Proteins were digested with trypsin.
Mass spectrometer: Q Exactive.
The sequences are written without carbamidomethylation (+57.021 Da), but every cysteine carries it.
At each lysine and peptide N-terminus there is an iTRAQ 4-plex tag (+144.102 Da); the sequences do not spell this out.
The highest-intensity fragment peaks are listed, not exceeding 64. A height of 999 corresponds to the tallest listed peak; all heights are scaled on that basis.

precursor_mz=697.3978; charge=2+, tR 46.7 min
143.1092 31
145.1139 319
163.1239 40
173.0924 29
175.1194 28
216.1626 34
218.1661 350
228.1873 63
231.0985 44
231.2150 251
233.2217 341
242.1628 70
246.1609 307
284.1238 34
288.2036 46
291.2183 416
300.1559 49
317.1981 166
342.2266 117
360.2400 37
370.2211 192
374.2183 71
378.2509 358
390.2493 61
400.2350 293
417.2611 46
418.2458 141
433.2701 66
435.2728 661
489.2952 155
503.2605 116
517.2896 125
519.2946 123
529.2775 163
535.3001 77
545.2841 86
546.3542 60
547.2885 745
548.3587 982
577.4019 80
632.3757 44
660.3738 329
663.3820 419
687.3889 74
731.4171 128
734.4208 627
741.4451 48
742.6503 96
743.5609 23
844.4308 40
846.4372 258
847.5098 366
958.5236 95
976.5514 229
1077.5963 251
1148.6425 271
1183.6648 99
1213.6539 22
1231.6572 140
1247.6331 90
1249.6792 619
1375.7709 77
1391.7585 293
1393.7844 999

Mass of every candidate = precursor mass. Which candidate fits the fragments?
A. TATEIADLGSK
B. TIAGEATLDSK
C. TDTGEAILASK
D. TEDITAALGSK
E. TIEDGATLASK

A
Matched ions (b and y): 17 for A, 5 for B, 4 for C, 7 for D and 4 for E.

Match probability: 90%
What each peak is:
* 173.0924 = internal AT
* 218.1661 = a1
* 231.0985 = internal TE
* 246.1609 = b1
* 291.2183 = y1
* 300.1559 = internal IAD
* 317.1981 = b2
* 360.2400 = y2-H2O
* 378.2509 = y2
* 390.2493 = a3
* 400.2350 = b3-H2O
* 417.2611 = y3-H2O
* 418.2458 = b3
* 435.2728 = y3
* 519.2946 = a4
* 529.2775 = b4-H2O
* 547.2885 = b4
* 548.3587 = y4
* 632.3757 = a5
* 660.3738 = b5
* 663.3820 = y5
* 731.4171 = b6
* 734.4208 = y6
* 846.4372 = b7
* 847.5098 = y7
* 976.5514 = y8
* 1077.5963 = y9
* 1148.6425 = y10
* 1393.7844 = precursor